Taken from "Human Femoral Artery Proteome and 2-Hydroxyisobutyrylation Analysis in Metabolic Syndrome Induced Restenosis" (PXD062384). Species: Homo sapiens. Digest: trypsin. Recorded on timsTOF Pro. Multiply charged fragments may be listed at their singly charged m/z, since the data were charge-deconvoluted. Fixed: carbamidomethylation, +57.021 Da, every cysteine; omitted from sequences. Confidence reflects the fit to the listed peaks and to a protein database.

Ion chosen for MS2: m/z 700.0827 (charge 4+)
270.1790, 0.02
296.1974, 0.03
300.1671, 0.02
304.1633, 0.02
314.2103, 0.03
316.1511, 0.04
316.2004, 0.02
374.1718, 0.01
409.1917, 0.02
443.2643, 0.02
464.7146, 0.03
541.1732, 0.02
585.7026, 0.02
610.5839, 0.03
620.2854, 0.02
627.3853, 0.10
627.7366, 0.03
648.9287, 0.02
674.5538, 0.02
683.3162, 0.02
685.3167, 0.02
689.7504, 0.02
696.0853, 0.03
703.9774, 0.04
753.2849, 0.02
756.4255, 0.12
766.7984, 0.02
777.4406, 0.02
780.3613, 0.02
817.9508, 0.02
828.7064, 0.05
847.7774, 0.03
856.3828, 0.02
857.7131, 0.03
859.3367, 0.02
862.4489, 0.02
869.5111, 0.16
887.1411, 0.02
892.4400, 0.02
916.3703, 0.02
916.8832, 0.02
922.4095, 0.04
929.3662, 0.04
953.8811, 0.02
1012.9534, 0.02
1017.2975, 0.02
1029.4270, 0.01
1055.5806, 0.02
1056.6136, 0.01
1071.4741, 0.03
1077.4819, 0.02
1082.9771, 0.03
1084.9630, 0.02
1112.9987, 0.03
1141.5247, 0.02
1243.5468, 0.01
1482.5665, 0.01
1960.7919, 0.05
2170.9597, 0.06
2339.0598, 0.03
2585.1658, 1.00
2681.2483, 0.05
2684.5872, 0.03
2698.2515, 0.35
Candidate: VLTFLDSHCECNEHWLEPLLER
Conf.: 90%
Modifications: only the fixed ones
Calculated monoisotopic mass: 2796.3000 Da
Precursor mass error: +0.6 ppm
Share of listed intensity explained: 64%
Bonds covered: 8 of 21
Source protein: Polypeptide N-acetylgalactosaminyltransferase 2 (GALNT2, Q10471)
Residues: 219-240
Protein's organism: Homo sapiens
Interpreted peaks:
296.1974 b3-H2O
304.1633 y2
314.2103 b3
316.1511 LDS internal
443.2643 b4-H2O
627.3853 y5
756.4255 y6
828.7064 y19^3
869.5111 y7
1012.9534 b16-NH3^2
1055.5806 y8
2170.9597 b17
2585.1658 y20
2681.2483 y21-NH3
2698.2515 y21